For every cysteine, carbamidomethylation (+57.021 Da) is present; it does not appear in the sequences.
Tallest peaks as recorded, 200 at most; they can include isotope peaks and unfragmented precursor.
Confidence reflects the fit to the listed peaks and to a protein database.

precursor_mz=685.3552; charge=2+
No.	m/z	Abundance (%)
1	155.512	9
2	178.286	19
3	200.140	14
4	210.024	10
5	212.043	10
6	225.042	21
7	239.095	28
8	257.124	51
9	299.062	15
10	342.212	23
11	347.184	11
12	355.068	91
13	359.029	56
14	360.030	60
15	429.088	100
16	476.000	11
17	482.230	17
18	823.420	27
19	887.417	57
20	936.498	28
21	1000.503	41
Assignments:
482.230 → y_4
887.417 → y_7
1000.503 → y_8
257.124 → b_3
823.420 → y_7-CH4SO
936.498 → y_8-CH4SO
Interpretation: AANILYELSTM[Oxidation]K
Match probability: 90%
Formula: C60H100N14O20S
Monoisotopic mass: 1368.6959 Da
Precursor mass error: -0.0 ppm
Bond coverage: 4 of 11
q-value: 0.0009
Protein match: H(+)-transporting two-sector ATPase (Vha68-3, Q9VK47)
Taxon: Drosophila melanogaster
Measured neutral mass: 1368.696 Da
Order taken from the database: A1-N3, Y6-L8, S9-K12

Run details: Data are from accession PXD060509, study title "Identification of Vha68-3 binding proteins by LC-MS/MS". The material is from Drosophila melanogaster. Recorded for this sample: strain: S2 cell line; material: cells; extract: anti-HA immunoprecipitate, in-gel digest. Peptides were produced with trypsin as the protease. MS used: Orbitrap Fusion Lumos. These are deconvoluted peaks, so an ion of higher charge, the precursor included, can appear at its 1+ m/z.